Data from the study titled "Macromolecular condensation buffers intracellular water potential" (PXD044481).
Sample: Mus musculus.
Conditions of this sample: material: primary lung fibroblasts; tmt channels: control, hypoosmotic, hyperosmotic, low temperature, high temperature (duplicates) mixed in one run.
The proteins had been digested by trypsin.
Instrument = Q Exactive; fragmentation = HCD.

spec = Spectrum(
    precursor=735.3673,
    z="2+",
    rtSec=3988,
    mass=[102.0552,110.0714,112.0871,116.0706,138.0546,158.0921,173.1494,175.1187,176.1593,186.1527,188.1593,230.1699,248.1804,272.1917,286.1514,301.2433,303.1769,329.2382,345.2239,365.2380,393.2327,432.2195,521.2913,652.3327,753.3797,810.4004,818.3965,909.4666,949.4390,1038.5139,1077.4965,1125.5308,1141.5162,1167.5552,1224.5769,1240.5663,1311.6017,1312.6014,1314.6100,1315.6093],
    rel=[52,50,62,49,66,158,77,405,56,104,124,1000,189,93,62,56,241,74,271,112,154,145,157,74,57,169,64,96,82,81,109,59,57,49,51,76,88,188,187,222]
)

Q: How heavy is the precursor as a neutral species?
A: In daltons, 1468.720, from (m/z − 1.00728) × 2.

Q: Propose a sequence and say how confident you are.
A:
1. [TMT6plex]-YQMTGVEEGAR, 0.99

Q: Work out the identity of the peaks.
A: {"102.0552": "imm. E", "112.0871": "imm. R-NH3", "158.0921": "y1-NH3", "175.1187": "y1", "230.1699": "cleaved tag", "286.1514": "y3-NH3", "303.1769": "y3", "365.2380": "a1", "393.2327": "b1", "432.2195": "y4", "521.2913": "b2", "652.3327": "b3", "753.3797": "b4", "810.4004": "b5", "818.3965": "y8", "909.4666": "b6", "949.4390": "y9", "1038.5139": "b7", "1077.4965": "y10", "1167.5552": "b8", "1224.5769": "b9"}

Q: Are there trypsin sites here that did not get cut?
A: No missed cleavages.

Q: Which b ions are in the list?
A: b1, b2, b3, b4, b5, b6, b7, b8 and b9.

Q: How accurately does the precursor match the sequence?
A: The expected m/z is 735.3664, making the error +1.2 ppm.

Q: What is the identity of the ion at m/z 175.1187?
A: At m/z 175.1187: y1, corresponding to the last residue (R), charge 1+.